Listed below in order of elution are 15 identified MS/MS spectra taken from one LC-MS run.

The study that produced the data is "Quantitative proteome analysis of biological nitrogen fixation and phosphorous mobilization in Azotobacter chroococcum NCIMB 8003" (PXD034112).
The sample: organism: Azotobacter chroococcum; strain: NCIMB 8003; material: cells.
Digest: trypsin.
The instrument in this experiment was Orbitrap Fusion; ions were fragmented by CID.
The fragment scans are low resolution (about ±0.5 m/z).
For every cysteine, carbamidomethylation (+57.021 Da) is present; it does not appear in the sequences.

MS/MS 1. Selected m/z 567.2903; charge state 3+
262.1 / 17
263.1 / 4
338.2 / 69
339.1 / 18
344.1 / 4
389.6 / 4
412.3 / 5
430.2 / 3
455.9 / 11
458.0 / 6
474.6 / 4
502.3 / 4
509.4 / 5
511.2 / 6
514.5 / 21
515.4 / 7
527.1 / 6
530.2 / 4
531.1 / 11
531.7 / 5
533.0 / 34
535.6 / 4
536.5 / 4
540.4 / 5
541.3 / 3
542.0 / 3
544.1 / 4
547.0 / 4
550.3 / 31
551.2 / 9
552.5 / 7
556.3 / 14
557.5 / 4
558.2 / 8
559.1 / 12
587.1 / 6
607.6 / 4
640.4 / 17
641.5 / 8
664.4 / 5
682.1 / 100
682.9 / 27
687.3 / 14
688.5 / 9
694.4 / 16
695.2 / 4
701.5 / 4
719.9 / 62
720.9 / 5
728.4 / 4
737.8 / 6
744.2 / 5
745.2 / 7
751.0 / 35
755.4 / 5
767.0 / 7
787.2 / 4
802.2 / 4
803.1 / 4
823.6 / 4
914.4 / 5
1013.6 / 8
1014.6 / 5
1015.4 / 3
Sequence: ARAIIDNCVHPDYR (secure, 99%)
Modifications: only the fixed ones | Mass error: +13.5 ppm | Share of listed intensity explained: 38%
What each peak is:
- y2 +YR, 338.2
- y4 +PD, 550.3
- y5 +H, 687.3
- y8++ +NCV, 531.1
- y11++ +IID, 701.5
- b4, 412.3
- b6 +ID, 640.4
- b8 +NC, 914.4
- b9 +V, 1013.6
- b12++ +HPD, 682.1
- y4 13C, 551.2
- b6 13C, 641.5
- b9 13C, 1014.6

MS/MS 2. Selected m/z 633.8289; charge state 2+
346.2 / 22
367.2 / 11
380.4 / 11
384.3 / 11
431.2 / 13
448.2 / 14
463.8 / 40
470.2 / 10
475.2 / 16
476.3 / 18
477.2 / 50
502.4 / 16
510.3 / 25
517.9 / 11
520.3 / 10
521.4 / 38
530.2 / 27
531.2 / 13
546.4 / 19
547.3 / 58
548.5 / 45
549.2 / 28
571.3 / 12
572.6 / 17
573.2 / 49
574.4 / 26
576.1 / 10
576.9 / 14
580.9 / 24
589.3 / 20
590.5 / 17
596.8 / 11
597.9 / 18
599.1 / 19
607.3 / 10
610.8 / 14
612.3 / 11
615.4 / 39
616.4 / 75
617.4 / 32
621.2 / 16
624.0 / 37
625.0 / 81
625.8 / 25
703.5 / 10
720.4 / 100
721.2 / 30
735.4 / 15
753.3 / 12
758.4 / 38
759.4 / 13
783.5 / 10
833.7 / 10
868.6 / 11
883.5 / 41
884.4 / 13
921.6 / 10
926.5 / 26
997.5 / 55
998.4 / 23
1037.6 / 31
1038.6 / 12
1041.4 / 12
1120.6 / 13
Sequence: GLVNYSSAEAQK (secure, 99%)
Modifications: none | Mass error: +14.3 ppm | Share of listed intensity explained: 41%
What each peak is:
- y3 +AQK, 346.2
- y4 +E, 475.2
- y5 +A, 546.4
- y7 +SS, 720.4
- y8 +Y, 883.5
- y9 +N, 997.5
- b4, 384.3
- b5 +Y, 547.3
- b9, 921.6
- b11 +AQ, 1120.6
- b4-NH3, 367.2
- b5-NH3, 530.2
- b6-H2O, 616.4
- precursor-H2O++, 625.0
- b5-NH3 13C, 531.2
- b6-H2O 13C, 617.4
- y7 13C, 721.2
- y8 13C, 884.4
- y9 13C, 998.4

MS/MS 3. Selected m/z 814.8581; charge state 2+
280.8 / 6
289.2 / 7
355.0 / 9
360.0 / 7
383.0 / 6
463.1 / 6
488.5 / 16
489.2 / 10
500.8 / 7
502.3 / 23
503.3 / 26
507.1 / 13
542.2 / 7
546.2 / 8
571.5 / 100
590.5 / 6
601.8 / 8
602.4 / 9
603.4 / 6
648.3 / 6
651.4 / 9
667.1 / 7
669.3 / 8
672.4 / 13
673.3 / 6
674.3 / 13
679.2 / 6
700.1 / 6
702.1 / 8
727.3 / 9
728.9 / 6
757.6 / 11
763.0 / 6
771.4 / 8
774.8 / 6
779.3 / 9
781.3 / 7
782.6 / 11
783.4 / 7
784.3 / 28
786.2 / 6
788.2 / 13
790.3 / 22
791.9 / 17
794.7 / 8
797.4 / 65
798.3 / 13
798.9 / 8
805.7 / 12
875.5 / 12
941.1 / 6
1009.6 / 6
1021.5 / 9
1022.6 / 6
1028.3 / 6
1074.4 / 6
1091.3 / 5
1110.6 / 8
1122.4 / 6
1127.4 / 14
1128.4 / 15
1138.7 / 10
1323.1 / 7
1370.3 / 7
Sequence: FDDETM(ox)SDAVNVNR (probable, 90%)
Modifications: oxidation on M6 | Mass error: +14.3 ppm | Share of listed intensity explained: 16%
What each peak is:
- y2 +NR, 289.2
- y4 +NV, 502.3
- y6 +AV, 672.4
- y9 +M(ox)SD, 1021.5
- y10 +T, 1122.4
- b4, 507.1
- b9, 1028.3
- b10 +V, 1127.4
- a6, 727.3
- precursor-H2O++, 805.7
- y6 13C, 673.3
- y9 13C, 1022.6

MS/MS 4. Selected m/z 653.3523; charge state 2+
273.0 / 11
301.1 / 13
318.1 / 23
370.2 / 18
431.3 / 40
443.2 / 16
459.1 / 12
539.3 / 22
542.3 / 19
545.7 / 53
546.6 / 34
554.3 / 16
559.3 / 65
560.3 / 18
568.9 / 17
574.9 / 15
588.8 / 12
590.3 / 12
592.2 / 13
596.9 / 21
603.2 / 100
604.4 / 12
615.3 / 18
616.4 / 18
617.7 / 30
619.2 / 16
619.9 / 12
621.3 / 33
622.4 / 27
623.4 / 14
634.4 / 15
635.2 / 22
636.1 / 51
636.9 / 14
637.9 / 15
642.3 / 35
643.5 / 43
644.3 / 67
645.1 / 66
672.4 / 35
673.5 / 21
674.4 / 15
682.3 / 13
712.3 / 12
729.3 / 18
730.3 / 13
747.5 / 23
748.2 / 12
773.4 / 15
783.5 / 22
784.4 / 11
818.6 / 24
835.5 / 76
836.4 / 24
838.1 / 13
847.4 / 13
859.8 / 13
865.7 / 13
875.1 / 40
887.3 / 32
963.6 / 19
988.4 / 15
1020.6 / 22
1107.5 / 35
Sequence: TPSGQYIQLNGK (secure, 99%)
Modifications: none | Mass error: +13.5 ppm | Share of listed intensity explained: 41%
What each peak is:
- y3 +NGK, 318.1
- y4 +L, 431.3
- y5 +Q, 559.3
- y6 +I, 672.4
- y7 +Y, 835.5
- y8 +Q, 963.6
- y9 +G, 1020.6
- y10 +S, 1107.5
- y10++, 554.3
- y11++ +P, 603.2
- b6, 634.4
- b7 +I, 747.5
- b9 +QL, 988.4
- y3-NH3, 301.1
- y5-NH3, 542.3
- b7-H2O, 729.3
- a5, 443.2
- precursor-H2O++, 644.3
- y5 13C, 560.3
- y7 13C, 836.4

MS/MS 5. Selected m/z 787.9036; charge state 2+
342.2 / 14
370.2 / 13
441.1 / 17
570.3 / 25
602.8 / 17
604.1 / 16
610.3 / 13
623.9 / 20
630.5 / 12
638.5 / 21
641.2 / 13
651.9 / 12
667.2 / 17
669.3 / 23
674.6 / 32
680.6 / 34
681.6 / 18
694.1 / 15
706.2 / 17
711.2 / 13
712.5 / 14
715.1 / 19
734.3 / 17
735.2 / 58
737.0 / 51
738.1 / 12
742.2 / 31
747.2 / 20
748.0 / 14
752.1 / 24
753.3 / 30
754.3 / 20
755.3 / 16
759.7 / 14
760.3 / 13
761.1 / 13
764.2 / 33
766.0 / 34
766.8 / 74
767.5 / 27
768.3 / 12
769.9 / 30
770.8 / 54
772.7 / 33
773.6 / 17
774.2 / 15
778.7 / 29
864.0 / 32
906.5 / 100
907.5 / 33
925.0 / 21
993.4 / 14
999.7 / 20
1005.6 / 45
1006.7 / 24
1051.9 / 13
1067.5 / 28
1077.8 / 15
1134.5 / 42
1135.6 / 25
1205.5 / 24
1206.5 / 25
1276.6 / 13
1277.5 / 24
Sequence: VGAAAAEVNGEWTATK (secure, 99%)
Modifications: none | Mass error: +12.1 ppm | Share of listed intensity explained: 31%
What each peak is:
- y6, 735.2
- y8 +NG, 906.5
- y9 +V, 1005.6
- y10 +E, 1134.5
- y11 +A, 1205.5
- y12 +A, 1276.6
- y13++ +A, 674.6
- b5, 370.2
- b6 +A, 441.1
- b7 +E, 570.3
- b8 +V, 669.3
- a5, 342.2
- y8 13C, 907.5
- y9 13C, 1006.7
- y10 13C, 1135.6

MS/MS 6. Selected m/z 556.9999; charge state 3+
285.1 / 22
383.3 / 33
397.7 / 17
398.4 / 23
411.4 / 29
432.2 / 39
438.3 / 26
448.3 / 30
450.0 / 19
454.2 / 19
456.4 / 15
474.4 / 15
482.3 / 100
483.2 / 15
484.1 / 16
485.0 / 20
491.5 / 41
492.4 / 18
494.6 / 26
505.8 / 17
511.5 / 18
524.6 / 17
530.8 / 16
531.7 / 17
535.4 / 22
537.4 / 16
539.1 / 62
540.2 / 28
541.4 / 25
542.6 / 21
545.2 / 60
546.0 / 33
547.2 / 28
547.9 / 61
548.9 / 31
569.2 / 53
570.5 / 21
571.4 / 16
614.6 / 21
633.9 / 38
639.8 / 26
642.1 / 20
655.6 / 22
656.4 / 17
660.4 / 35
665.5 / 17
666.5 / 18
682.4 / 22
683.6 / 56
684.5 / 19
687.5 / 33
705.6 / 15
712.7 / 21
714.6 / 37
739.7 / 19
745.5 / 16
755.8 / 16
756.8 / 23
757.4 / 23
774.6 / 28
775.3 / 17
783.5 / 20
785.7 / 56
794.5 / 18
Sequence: LQRLPGETSNTLLVK (secure, 99%)
Modifications: none | Mass error: +12.5 ppm | Share of listed intensity explained: 13%
What each peak is:
- y6, 687.5
- y7 +S, 774.6
- y8++ +T, 438.3
- y13++, 714.6
- b4, 511.5
- b6 +PG, 665.5
- b7 +E, 794.5
- b7++, 397.7
- b8++ +T, 448.3

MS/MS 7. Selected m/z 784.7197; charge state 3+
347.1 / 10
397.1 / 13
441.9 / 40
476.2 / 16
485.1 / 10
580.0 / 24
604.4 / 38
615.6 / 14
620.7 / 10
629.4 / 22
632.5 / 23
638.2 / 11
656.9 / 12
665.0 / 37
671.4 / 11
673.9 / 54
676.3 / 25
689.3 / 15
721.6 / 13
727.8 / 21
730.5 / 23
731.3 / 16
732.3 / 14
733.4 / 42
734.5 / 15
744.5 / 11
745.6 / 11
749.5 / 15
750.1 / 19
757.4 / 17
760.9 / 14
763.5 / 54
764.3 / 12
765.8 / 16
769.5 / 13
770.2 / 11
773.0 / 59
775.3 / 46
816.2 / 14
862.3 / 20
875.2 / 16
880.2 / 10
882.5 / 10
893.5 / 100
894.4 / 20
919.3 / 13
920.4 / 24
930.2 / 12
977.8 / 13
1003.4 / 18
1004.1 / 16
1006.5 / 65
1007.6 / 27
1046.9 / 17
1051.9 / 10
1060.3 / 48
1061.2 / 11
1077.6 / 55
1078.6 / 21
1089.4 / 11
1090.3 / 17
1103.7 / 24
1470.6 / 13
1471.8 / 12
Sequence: GGNGKPNYDSVSVAICEQELSK (probable, 90%)
Modifications: only the fixed ones | Mass error: +13.1 ppm | Share of listed intensity explained: 49%
What each peak is:
- y3 +LSK, 347.1
- y4 +E, 476.2
- y5 +Q, 604.4
- y6 +E, 733.4
- y7 +C, 893.5
- y8 +I, 1006.5
- y9 +A, 1077.6
- y11++ +SV, 632.5
- b11, 1089.4
- b13++ +SV, 638.2
- b14++ +A, 673.9
- b15++ +I, 730.5
- b17++ +CE, 875.2
- b19++ +QE, 1003.4
- b20++ +L, 1060.3
- b21++ +S, 1103.7
- b13-H2O++, 629.4
- b14-H2O++, 665.0
- b15-H2O++, 721.6
- y6 13C, 734.5
- y7 13C, 894.4
- y8 13C, 1007.6
- y9 13C, 1078.6

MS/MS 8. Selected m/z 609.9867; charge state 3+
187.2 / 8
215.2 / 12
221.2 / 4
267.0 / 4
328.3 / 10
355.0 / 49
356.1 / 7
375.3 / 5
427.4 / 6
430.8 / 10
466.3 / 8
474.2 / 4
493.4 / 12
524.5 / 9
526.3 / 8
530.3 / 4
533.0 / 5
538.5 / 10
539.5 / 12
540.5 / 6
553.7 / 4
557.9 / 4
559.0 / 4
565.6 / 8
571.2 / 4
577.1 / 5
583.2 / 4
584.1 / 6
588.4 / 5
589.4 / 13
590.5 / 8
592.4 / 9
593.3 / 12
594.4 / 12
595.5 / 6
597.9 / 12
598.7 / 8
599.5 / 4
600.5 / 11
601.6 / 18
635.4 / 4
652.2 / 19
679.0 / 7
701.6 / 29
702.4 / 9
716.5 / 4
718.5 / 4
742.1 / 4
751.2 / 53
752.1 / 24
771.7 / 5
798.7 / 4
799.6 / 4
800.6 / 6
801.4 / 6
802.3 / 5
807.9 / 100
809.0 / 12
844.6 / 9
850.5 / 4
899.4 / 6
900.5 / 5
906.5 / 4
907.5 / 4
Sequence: TLIVVDAMGQHAGTVCR (secure, 99%)
Modifications: only the fixed ones | Mass error: +13.7 ppm | Share of listed intensity explained: 26%
What each peak is:
- y5, 592.4
- y7 +HA, 800.6
- y9++ +GQ, 493.4
- y10++ +M, 559.0
- y12++ +DA, 652.2
- y13++ +V, 701.6
- y14++ +V, 751.2
- b2 +TL, 215.2
- b3 +I, 328.3
- b4 +V, 427.4
- b5 +V, 526.3
- a2, 187.2

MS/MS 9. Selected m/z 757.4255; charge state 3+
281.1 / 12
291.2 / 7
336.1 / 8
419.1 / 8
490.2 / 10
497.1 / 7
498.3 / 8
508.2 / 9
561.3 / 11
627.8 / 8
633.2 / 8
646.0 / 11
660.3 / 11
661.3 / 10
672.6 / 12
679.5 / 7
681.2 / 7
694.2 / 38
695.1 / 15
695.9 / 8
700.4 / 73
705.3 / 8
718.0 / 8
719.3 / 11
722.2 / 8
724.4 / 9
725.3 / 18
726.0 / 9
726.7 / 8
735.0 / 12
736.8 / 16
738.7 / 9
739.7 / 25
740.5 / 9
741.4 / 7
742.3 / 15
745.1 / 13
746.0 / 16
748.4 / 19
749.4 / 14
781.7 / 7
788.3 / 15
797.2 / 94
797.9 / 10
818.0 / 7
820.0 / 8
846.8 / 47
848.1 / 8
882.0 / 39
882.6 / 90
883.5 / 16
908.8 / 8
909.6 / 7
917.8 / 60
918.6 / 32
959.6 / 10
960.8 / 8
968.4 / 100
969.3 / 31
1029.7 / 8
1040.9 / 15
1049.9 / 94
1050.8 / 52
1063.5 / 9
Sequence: TAYTAAVPVIDRMADKGIIHK (probable, 90%)
Modifications: none | Mass error: +12.9 ppm | Share of listed intensity explained: 46%
What each peak is:
- y13++, 748.4
- y14++ +P, 797.2
- y15++ +V, 846.8
- y16++ +A, 882.0
- y17++ +A, 917.8
- y18++ +T, 968.4
- y18+++, 646.0
- y19++ +Y, 1049.9
- y19+++, 700.4
- b3 +TAY, 336.1
- b5 +TA, 508.2
- b4-H2O, 419.1
- b5-H2O, 490.2
- b6-H2O, 561.3
- b7-H2O, 660.3

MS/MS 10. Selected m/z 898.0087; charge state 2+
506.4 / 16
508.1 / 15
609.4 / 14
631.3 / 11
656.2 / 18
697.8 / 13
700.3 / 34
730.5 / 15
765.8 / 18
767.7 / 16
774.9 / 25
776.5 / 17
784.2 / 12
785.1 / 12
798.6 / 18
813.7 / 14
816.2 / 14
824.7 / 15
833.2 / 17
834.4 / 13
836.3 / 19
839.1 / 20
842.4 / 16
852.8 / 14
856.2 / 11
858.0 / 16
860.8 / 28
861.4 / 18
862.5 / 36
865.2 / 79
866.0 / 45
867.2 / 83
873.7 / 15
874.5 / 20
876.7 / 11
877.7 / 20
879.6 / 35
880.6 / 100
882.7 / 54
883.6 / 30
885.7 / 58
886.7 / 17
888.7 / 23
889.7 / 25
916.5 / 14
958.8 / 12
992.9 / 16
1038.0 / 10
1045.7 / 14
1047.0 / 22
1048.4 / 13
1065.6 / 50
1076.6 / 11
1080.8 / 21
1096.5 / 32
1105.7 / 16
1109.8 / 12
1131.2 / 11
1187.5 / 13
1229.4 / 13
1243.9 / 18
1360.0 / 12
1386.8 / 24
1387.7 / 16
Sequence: LVFLTRGENGVTVFSR (probable, 90%)
Modifications: none | Mass error: +13.4 ppm | Share of listed intensity explained: 11%
What each peak is:
- y5, 609.4
- y8 +NGV, 879.6
- y10 +GE, 1065.6
- b6, 730.5
- b8 +GE, 916.5
- b13, 1386.8
- b13 13C, 1387.7

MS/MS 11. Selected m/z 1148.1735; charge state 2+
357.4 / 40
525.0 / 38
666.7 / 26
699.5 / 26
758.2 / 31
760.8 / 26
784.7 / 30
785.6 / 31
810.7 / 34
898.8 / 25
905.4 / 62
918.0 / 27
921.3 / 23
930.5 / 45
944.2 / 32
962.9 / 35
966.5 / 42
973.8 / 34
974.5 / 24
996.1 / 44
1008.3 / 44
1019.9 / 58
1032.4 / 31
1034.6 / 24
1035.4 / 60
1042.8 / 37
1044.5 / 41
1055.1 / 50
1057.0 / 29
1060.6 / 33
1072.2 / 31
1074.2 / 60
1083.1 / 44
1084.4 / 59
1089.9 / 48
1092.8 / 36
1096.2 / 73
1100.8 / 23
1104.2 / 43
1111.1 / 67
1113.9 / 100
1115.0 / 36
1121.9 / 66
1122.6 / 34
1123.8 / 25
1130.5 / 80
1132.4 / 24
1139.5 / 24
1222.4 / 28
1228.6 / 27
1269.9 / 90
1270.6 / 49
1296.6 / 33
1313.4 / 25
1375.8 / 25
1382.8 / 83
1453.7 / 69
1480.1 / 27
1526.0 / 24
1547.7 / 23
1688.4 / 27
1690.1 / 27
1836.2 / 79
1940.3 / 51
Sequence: YIIAPKGVAAGDQLISGVNAPIK (probable, 90%)
Modifications: none | Mass error: +14.2 ppm | Share of listed intensity explained: 13%
What each peak is:
- y3 +PIK, 357.4
- y8, 785.6
- y9 +I, 898.8
- y14, 1382.8
- y15 +A, 1453.7
- y19++, 918.0
- b14++, 699.5
- b10-H2O, 966.5

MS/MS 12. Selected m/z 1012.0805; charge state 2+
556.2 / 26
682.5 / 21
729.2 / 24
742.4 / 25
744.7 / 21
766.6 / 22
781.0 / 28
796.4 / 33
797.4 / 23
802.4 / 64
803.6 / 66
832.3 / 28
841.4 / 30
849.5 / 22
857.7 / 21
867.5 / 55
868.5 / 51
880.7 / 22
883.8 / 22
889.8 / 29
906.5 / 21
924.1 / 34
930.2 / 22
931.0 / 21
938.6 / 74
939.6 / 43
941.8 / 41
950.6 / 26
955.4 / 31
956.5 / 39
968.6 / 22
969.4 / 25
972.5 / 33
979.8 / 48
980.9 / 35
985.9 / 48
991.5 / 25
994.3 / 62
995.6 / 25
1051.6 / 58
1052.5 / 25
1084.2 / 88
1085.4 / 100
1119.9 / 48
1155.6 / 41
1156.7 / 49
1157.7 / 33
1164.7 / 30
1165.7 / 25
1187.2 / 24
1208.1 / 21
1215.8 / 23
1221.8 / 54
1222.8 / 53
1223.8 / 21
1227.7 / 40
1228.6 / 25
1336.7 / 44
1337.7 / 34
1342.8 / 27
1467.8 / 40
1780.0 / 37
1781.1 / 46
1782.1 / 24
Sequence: VKTQVMDGLLAANPIEVPK (secure, 99%)
Modifications: none | Mass error: +13.9 ppm | Share of listed intensity explained: 41%
What each peak is:
- y6, 682.5
- y7 +N, 796.4
- y8 +A, 867.5
- y9 +A, 938.6
- y10 +L, 1051.6
- y11 +L, 1164.7
- y12 +G, 1221.8
- y13 +D, 1336.7
- y14 +M, 1467.8
- b5, 556.2
- b7 +MD, 802.4
- b9 +GL, 972.5
- b11 +LA, 1156.7
- b12 +A, 1227.7
- b17, 1780.0
- y8-H2O, 849.5
- b8-H2O or b16++, 841.4
- y9 13C, 939.6
- y10 13C, 1052.5
- b11 13C, 1157.7
- y11 13C, 1165.7
- b12 13C, 1228.6
- y13 13C, 1337.7
- b17 13C, 1781.1

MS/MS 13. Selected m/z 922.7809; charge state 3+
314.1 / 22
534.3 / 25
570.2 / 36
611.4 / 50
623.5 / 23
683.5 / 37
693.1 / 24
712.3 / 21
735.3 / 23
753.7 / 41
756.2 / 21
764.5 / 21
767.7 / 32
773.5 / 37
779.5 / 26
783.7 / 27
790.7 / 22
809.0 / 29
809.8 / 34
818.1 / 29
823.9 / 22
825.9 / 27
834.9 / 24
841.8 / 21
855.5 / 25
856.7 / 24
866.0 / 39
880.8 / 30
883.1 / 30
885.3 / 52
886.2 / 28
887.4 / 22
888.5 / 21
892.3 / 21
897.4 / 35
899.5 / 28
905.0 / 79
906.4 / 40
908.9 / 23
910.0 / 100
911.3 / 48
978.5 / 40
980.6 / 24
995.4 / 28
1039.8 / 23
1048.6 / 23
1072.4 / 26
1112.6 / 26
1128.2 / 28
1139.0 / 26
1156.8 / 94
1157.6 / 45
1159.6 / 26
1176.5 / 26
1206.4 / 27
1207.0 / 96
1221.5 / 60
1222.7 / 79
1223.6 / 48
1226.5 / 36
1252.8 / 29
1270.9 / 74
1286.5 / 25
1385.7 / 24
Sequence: INGAVGNYNAHLSAYPDVDWEAYAR (probable, 90%)
Modifications: none | Mass error: +13.5 ppm | Share of listed intensity explained: 21%
What each peak is:
- y10, 1221.5
- y10++, 611.4
- y11++ +Y, 693.1
- y15++, 897.4
- y19++, 1128.2
- y20++ +G, 1156.8
- y21++ +V, 1206.4
- b15++, 773.5
- y7-H2O, 892.3
- y17-H2O++, 980.6
- b15-H2O++, 764.5
- y24+++ or b9-H2O, 885.3

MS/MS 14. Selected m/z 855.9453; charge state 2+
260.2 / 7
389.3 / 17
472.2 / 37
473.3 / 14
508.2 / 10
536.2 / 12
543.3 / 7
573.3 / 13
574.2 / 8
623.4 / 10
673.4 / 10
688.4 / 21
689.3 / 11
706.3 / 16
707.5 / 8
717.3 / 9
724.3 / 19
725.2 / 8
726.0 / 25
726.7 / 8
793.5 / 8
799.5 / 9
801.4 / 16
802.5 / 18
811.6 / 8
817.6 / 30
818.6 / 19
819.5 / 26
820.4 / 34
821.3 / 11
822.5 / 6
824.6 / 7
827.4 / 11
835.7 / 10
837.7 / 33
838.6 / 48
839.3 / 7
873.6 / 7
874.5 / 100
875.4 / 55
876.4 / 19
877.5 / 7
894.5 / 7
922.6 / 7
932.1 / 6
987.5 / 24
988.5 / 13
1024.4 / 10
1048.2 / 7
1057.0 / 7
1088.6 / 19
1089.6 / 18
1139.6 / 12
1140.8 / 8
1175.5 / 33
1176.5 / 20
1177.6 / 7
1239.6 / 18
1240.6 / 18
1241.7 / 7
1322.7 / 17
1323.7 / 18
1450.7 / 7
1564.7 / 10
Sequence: IFQFSTIGEDTPDLK (secure, 99%)
Modifications: none | Mass error: +14.5 ppm | Share of listed intensity explained: 69%
What each peak is:
- y2 +LK, 260.2
- y4 +PD, 472.2
- y5 +T, 573.3
- y6 +D, 688.4
- y7 +E, 817.6
- y8 +G, 874.5
- y9 +I, 987.5
- y10 +T, 1088.6
- y11 +S, 1175.5
- y12 +F, 1322.7
- y13 +Q, 1450.7
- y13++, 726.0
- b3 +IFQ, 389.3
- b4 +F, 536.2
- b5 +S, 623.4
- b6 +T, 724.3
- b7 +I, 837.7
- b8 +G, 894.5
- b11 +EDT, 1239.6
- b14 +PDL, 1564.7
- b6-H2O, 706.3
- b7-H2O, 819.5
- b7-NH3, 820.4
- a4, 508.2
- y14++ or y7-H2O, 799.5
- y4 13C, 473.3
- y6 13C, 689.3
- b6 13C, 725.2
- y7 13C, 818.6
- b7-NH3 13C, 821.3
- y8 13C, 875.4
- y9 13C, 988.5
- y11 13C, 1176.5
- y12 13C, 1323.7

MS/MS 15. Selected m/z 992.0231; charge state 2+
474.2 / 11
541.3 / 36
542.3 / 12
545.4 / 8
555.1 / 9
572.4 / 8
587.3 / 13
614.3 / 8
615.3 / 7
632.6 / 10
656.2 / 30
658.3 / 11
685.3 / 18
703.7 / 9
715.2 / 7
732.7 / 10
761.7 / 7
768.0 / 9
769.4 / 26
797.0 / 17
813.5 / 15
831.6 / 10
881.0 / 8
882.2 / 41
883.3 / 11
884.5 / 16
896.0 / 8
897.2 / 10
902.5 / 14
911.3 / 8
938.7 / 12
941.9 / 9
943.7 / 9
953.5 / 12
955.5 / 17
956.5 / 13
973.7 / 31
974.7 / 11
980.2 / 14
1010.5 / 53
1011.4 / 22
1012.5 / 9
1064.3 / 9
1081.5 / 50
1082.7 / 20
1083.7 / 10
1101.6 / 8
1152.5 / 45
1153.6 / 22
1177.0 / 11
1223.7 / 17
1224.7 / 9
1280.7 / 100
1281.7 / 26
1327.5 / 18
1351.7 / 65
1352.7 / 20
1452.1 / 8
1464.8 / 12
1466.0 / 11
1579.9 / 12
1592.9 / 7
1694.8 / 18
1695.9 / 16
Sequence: YGGLGALAGAAAGALIDHDNR (secure, 99%)
Modifications: none | Mass error: +17.5 ppm | Share of listed intensity explained: 73%
What each peak is:
- y4, 541.3
- y5 +D, 656.2
- y6 +I, 769.4
- y8 +AL, 953.5
- y9 +G, 1010.5
- y10 +A, 1081.5
- y11 +A, 1152.5
- y12 +A, 1223.7
- y13 +G, 1280.7
- y14 +A, 1351.7
- y15 +L, 1464.8
- y17 +GA, 1592.9
- y17++, 797.0
- y19++ +GL, 882.2
- b10, 831.6
- b11 +A, 902.5
- b12 +A, 973.7
- b14 +GA, 1101.6
- b18, 1579.9
- b19 +D, 1694.8
- b7-H2O, 614.3
- b10-H2O, 813.5
- b11-H2O, 884.5
- b12-H2O, 955.5
- b20-H2O++, 896.0
- y4 13C, 542.3
- b12 13C, 974.7
- y9 13C, 1011.4
- y10 13C, 1082.7
- y11 13C, 1153.6
- y12 13C, 1224.7
- y13 13C, 1281.7
- y14 13C, 1352.7
- b19 13C, 1695.9